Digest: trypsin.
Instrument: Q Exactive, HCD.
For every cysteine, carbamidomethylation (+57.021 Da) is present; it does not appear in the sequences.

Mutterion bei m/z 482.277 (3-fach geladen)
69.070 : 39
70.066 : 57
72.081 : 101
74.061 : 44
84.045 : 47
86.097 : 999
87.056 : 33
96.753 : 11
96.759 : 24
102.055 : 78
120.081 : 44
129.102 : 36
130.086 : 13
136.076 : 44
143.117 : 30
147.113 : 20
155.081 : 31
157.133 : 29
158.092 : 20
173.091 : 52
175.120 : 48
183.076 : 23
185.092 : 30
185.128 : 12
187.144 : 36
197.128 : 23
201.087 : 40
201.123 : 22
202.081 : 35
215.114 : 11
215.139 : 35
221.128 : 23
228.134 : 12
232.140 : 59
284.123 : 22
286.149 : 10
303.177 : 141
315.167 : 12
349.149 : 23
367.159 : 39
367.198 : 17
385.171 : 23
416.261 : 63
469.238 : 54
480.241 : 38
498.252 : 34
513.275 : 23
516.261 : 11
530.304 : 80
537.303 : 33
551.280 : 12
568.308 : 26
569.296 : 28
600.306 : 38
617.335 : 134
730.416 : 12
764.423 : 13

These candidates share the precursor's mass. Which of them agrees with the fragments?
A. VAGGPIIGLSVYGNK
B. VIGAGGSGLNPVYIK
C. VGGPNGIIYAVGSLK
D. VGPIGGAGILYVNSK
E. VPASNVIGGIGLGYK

E fits best. How many b and y ions match? 3 for A, 2 for B, 2 for C, 2 for D and 8 for E.

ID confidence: 0.99
Ions assigned: 147.113 (y1 +K), 74.061 (y1^2), 367.198 (y3 +GY), 537.303 (y5 +GL), 764.423 (y8 +GGI), 197.128 (b2 +VP), 469.238 (b5 +ASN), 568.308 (b6 +V), 129.102 (y1-18), 130.086 (y1-17), 551.280 (b6-17), 202.081 (int. SN), 228.134 (int. IGG), 70.066 (immonium P), 72.081 (immonium V), 86.097 (immonium L/I), 87.056 (immonium N), 136.076 (immonium Y)
Further peaks fit a co-eluting peptide: EATTLAEISNLAGR, 3+, precursor 482.59. Ions: 175.120 (y1), 201.087 (b2), 232.140 (y2), 303.177 (y3), 416.261 (y4), 530.304 (y5), 617.335 (y6), 730.416 (y7)